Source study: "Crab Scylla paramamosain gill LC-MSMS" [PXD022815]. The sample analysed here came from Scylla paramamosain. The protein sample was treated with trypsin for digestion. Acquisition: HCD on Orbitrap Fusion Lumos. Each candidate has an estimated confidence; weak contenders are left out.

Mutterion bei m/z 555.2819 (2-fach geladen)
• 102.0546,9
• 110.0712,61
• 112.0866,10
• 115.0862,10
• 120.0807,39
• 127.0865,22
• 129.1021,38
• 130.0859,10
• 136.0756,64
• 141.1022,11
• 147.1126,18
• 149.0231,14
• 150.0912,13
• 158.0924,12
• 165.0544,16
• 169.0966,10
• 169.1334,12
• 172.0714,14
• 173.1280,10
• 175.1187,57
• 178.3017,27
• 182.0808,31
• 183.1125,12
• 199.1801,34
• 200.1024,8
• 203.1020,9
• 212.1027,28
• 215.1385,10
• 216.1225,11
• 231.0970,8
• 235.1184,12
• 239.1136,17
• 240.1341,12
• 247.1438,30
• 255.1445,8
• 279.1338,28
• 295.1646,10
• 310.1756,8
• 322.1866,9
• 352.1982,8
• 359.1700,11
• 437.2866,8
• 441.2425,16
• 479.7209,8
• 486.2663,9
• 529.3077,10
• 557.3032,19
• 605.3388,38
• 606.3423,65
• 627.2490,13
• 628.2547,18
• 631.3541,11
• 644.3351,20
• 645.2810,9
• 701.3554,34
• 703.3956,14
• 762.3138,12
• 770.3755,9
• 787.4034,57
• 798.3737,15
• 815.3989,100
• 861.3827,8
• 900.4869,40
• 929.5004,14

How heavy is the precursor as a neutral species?
It is 1108.549 Da, since (m/z − 1.00728) × 2 gives that value.

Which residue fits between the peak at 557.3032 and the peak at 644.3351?
The gap is 87.0319, which matches serine (S), residue mass 87.0320.

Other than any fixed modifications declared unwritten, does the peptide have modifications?
The answer is no.

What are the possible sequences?
RLESASGNLY, very strong

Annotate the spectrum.
102.0546: imm(E)
112.0866: imm(R-NH3)
136.0756: imm(Y)
182.0808: y(1)
295.1646: y(2)
486.2663: b(4)
529.3077: a(5)
557.3032: b(5)
644.3351: b(6)
701.3554: b(7)
787.4034: a(8)
798.3737: b(8)-NH3
815.3989: b(8)